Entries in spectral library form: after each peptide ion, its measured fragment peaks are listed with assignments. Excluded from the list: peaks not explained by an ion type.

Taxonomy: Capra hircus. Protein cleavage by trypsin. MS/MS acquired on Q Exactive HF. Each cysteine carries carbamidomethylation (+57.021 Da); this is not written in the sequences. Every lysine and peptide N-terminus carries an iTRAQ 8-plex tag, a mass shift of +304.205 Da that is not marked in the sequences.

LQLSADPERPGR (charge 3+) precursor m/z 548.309
(101.071 8) "imm. Q"
(112.087 7) "imm. R-17"
(175.119 14) "y1"
(199.107 4) "internal PE-28"
(214.156 4) "internal QL-28"
(227.103 4) "internal PE"
(242.150 5) "internal QL"
(243.151 11) "y4^2"
(312.168 7) "y3-17"
(329.193 18) "y3"
(347.686 14) "y6-17^2"
(356.199 100) "y6^2"
(383.203 5) "internal PER"
(390.299 4) "a1"
(418.294 30) "b1"
(468.268 4) "y4-17"
(546.353 16) "b2"
(597.314 8) "y5-17"
(659.436 5) "b3"
(694.362 18) "y6-17"
(711.394 11) "y6"
(932.529 6) "b6"
Confidence: 0.99